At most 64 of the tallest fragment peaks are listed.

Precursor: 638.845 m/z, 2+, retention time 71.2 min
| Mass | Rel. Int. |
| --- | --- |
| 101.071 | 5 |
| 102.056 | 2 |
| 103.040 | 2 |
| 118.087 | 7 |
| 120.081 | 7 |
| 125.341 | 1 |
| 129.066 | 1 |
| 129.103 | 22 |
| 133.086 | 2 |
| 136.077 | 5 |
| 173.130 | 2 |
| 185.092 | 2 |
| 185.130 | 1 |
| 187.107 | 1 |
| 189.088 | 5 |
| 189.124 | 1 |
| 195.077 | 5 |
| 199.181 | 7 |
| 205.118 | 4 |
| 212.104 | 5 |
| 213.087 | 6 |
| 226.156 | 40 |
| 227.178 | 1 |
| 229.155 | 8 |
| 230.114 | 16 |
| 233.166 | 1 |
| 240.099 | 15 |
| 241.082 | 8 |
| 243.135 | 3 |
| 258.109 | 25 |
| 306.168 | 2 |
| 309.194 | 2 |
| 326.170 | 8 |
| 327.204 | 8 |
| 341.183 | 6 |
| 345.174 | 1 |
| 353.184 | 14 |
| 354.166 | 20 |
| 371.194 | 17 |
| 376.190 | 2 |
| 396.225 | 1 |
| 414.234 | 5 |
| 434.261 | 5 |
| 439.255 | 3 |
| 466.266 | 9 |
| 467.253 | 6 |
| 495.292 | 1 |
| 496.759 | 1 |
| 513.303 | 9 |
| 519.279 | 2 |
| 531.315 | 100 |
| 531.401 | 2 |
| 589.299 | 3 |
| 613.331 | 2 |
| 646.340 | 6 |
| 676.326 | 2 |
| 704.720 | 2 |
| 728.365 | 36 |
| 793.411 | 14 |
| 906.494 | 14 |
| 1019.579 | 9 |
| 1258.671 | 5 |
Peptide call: QEILFDPKTSV
Confidence in the match: 99%
Not ruled out: none
Modified residues: none
Chemical formula: C58H93N13O19
Calculated mass: 1275.6711 Da
Explained intensity: 83%
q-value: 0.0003
Organism: Homo sapiens
Residues the ladder does not order: Q1-E2
Ion assignments:
  101.071 a_1
  102.056 imm E
  118.087 y_1
  120.081 imm F
  185.092 internal DP-CO
  187.107 y_2-H2O
  189.088 internal TS
  199.181 internal IL-CO
  205.118 y_2
  213.087 internal DP
  226.156 internal PK
  227.178 internal IL
  230.114 a_2
  240.099 b_2-H2O
  241.082 b_2-NH3
  243.135 internal EI
  258.109 b_2
  306.168 y_3
  309.194 internal PKT-H2O
  327.204 internal PKT
  341.183 internal DPK
  353.184 b_3-H2O
  354.166 b_3-NH3
  371.194 b_3
  376.190 internal LFD
  414.234 internal PKTS
  434.261 y_4
  466.266 b_4-H2O
  467.253 b_4-NH3
  513.303 y_5-H2O
  531.315 y_5
  613.331 b_5-H2O
  646.340 y_6
  728.365 b_6-H2O
  793.411 y_7
  906.494 y_8
  1019.579 y_9

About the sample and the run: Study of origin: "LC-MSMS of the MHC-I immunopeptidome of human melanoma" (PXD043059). Taxonomy: Homo sapiens. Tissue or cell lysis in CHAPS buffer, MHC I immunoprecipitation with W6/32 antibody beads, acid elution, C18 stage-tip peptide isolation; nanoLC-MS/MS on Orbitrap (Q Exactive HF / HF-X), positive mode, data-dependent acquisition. Note that the peptides were measured with no protease digestion.